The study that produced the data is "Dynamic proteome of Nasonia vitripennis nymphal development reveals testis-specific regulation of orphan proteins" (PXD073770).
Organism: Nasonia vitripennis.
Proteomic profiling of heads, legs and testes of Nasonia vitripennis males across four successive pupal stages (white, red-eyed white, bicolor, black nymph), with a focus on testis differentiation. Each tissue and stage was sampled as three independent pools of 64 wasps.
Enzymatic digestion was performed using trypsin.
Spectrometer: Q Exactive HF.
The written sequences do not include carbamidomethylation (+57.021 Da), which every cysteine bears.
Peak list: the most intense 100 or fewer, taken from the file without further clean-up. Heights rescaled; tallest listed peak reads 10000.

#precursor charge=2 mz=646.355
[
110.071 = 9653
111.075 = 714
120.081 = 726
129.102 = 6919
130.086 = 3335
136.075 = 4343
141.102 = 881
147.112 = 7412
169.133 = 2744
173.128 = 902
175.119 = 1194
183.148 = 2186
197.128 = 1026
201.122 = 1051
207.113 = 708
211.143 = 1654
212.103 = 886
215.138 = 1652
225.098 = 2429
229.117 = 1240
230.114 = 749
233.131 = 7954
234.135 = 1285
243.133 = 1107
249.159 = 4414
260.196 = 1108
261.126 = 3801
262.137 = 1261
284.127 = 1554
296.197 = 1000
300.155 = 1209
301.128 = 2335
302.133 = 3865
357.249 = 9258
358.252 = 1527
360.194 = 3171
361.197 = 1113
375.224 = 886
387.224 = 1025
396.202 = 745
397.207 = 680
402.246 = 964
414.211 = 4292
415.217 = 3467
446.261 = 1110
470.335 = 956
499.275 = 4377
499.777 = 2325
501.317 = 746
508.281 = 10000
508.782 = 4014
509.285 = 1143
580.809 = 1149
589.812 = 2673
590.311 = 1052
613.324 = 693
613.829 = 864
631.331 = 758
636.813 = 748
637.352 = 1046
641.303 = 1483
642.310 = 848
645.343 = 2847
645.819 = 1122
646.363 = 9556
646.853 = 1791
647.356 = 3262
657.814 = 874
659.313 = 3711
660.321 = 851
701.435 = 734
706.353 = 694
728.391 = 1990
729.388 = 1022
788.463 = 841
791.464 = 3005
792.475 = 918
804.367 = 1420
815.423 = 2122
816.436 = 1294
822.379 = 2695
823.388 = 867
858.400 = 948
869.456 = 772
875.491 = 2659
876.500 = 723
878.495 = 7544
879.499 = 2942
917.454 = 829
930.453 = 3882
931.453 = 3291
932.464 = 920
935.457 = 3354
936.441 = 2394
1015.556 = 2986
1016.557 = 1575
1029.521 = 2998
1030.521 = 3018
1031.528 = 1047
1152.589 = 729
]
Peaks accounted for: {"147.112": "y1 +K", "260.196": "y2 +I", "357.249": "y3 +P", "470.335": "y4 +L", "791.464": "y7 +GTY", "878.495": "y8 +S", "1015.556": "y9 +H", "508.281": "y9++", "589.812": "y10++ +Y", "414.211": "b3 +IYH", "659.313": "b6 +SGT", "822.379": "b7 +Y", "935.457": "b8 +L", "129.102": "y1-H2O", "130.086": "y1-NH3", "499.275": "y9-H2O++", "580.809": "y10-H2O++", "396.202": "b3-H2O", "641.303": "b6-H2O", "804.367": "b7-H2O", "917.454": "b8-H2O", "249.159": "a2", "637.352": "p-H2O++", "183.148": "LP-CO internal", "211.143": "LP internal", "225.098": "HS internal", "301.128": "YH internal", "110.071": "imm H", "136.075": "imm Y", "111.075": "imm H isotope", "358.252": "y3 isotope", "499.777": "y9-H2O++ isotope", "508.782": "y9++ isotope", "509.285": "y9++ 2nd isotope", "590.311": "y10++ isotope", "642.310": "b6-H2O isotope", "660.321": "b6 isotope", "792.475": "y7 isotope", "823.388": "b7 isotope", "879.499": "y8 isotope", "1016.557": "y9 isotope"}
Putative peptide: IYHSGTYLPIK (confidence 99%)
Calculated mass: 1290.6972 Da
Bond coverage: 9 of 10
Observed mass: 1290.695 Da
Further peaks fit a co-eluting peptide: M[+15.9949]LVDSPNAALDK (2+), giving b2 261.126, y2 262.137, b3 360.194, y3 375.224, y4 446.261, y7 728.391, y8 815.423, y9 930.453, y10 1029.521